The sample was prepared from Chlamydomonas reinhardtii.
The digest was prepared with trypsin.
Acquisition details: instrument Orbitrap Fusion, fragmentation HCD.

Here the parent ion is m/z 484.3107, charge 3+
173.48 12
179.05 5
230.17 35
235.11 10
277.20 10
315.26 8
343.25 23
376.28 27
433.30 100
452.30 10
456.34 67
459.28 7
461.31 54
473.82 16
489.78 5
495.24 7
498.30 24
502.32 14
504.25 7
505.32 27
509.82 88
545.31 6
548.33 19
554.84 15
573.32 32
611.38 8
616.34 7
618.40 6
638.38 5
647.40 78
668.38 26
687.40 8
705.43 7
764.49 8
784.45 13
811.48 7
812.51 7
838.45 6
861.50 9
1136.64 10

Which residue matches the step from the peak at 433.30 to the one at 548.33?
Difference 115.03, in line with asparagine (N) with deamidation (residue mass 115.03).

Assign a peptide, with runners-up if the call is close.
1) [TMT6plex]-ILPPPRN[Deamidated]GK[TMT6plex], probability 99%

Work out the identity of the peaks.
y2 at 433.30; b7²⁺ at 509.82; b2 at 456.34; whole tag at 230.17; y1 at 376.28; y7²⁺ at 498.30; b1 at 343.25; y3 at 548.33; y8²⁺ at 554.84; y5-NH3 at 784.45; b6²⁺ at 452.30; a1 at 315.26; y4-NH3 at 687.40; y7-NH3²⁺ at 489.78

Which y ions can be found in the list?
y1, y2, y3, y7 and y8.

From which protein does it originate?
40S ribosomal protein S7 (CHLRE_12g498900v5, A8JGI9), residues 103 to 111.

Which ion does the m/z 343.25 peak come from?
m/z: 343.25 | Ion: b1 | Description: the first residue (I), charge 1+